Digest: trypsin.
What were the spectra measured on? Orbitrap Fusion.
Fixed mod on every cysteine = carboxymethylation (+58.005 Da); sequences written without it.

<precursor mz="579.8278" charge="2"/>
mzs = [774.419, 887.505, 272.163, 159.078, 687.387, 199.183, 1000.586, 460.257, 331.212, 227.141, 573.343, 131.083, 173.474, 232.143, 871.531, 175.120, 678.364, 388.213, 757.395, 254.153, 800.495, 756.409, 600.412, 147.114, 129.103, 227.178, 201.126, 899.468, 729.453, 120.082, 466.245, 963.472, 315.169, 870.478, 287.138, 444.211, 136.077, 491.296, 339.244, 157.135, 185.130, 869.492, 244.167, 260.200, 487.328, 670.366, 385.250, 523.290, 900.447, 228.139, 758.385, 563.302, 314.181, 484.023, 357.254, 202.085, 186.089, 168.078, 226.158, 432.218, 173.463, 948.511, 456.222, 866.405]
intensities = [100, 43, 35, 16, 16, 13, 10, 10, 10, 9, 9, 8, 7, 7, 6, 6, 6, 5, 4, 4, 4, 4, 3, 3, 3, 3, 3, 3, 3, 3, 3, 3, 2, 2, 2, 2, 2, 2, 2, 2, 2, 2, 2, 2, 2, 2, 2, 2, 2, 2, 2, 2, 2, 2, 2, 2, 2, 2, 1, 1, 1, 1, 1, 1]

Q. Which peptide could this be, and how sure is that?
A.
* SALISNLEVGR, 0.99

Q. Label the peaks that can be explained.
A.
| m/z | ion |
|---|---|
| 774.419 | y7 |
| 887.505 | y8 |
| 272.163 | b3 |
| 159.078 | b2 |
| 687.387 | y6 |
| 199.183 | LI-CO internal |
| 1000.586 | y9 |
| 460.257 | y4 |
| 331.212 | y3 |
| 573.343 | y5 |
| 131.083 | a2 |
| 232.143 | y2 |
| 175.120 | y1 |
| 757.395 | y7-NH3 |
| 254.153 | b3-H2O |
| 756.409 | y7-H2O |
| 227.178 | LI internal |
| 201.126 | IS internal |
| 315.169 | ISN internal |
| 870.478 | y8-NH3 |
| 444.211 | SNLE internal |
| 157.135 | AL-CO internal |
| 185.130 | AL internal |
| 869.492 | y8-H2O |
| 244.167 | a3 |
| 670.366 | y6-NH3 |
| 385.250 | b4 |
| 228.139 | NL internal |
| 357.254 | a4 |
| 202.085 | SN internal |